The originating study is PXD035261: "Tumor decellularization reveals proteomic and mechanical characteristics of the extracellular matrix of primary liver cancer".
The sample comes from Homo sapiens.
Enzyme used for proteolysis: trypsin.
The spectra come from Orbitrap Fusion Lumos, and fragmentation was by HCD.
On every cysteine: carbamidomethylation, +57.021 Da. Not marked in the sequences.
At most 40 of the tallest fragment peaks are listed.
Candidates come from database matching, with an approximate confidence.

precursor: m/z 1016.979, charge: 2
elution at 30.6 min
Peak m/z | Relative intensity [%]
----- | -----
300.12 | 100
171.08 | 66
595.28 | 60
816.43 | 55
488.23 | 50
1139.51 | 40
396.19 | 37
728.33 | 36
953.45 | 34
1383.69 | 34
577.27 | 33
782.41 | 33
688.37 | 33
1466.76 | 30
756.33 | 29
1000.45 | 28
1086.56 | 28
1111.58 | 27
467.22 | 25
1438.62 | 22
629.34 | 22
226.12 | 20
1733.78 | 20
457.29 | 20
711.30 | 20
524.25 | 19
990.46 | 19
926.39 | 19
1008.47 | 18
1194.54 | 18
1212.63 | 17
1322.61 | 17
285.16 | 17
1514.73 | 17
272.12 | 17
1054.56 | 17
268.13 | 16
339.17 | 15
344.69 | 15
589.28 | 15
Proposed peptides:
1) GEQGFMGNTGPTGAVGDRGPK	fairly confident
PTMs: none
Molecular formula: C84H133N27O30S
Monoisotopic mass: 2031.9432 Da
Explained intensity: 18%
Cleavages seen: 7 of 20
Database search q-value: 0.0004
From protein: Collagen alpha-2(IV) chain (COL4A2, P08572)
Order not shown by the fragments: G1-F5, G7-N8, P11-V15, G16-D17, R18-K21
Ions assigned: 1383.69: y15, 782.41: y8-NH3, 1111.58: y12, 629.34: y6, 457.29: y4, 1008.47: prec-NH3 2+, 1212.63: y13, 1514.73: y16, 1054.56: y11